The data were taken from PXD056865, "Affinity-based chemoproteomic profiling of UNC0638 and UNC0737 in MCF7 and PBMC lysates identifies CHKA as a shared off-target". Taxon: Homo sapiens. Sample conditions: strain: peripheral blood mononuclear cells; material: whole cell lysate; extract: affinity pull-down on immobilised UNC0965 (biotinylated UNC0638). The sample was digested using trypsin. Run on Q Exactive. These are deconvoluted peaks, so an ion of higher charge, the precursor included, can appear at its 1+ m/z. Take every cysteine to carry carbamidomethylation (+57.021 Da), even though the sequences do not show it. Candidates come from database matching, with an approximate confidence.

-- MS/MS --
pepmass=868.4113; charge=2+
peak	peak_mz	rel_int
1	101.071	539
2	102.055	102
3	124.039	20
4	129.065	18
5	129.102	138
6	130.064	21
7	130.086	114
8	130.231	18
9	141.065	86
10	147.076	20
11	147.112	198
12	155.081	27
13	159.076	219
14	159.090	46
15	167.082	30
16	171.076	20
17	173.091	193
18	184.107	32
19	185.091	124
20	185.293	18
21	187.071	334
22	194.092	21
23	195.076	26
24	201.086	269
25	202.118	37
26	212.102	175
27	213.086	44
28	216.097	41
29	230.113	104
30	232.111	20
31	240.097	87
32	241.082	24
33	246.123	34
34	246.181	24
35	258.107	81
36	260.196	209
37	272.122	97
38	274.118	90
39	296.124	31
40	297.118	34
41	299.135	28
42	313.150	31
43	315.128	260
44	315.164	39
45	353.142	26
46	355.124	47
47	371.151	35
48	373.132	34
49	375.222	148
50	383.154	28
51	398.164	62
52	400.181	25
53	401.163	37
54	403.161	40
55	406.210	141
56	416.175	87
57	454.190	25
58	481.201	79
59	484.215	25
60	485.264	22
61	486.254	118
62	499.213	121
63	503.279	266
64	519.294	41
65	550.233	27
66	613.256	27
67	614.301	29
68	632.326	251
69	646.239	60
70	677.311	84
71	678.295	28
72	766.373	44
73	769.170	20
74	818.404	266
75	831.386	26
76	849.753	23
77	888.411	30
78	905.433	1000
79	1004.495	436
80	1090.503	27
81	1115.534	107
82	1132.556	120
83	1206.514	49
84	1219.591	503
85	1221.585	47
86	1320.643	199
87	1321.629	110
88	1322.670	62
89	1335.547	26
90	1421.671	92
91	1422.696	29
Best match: GEQTTSQVSWEQDLK, 99%
Mods: none; Molecular formula: C73H114N20O29; Theoretical neutral mass: 1734.8061 Da; Precursor error: +1.1 ppm; Explained intensity: 75%; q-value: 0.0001; From protein: F-BAR and double SH3 domains protein 1 (FCHSD1, Q86WN1); Position in protein: 270-284; Protein's organism: Homo sapiens; Measured neutral mass: 1734.808 Da; Residues whose order the peaks leave open: G1-E2
Fragment annotation:
101.071	immonium Q
102.055	immonium E
129.102	y1-H2O
130.086	y1-NH3
147.112	y1
159.076	a2
159.090	immonium W
187.071	b2
202.118	int QT-CO
212.102	int QT-H2O
216.097	int SQ
230.113	int QT
240.097	int EQ-H2O
246.123	int SW-CO
258.107	int EQ
260.196	y2
274.118	int SW
297.118	b3-H2O
315.128	b3
315.164	int SQV
355.124	int EQD-H2O
373.132	int EQD
375.222	y3
398.164	b4-H2O
403.161	int SWE
416.175	b4
485.264	y4-H2O
486.254	y4-NH3
499.213	b5-H2O
503.279	y4
632.326	y5
766.373	y13-H2O^2+
818.404	y6
831.386	b8
888.411	y7-NH3
905.433	y7
1004.495	y8
1115.534	y9-NH3
1132.556	y9
1219.591	y10
1320.643	y11
1421.671	y12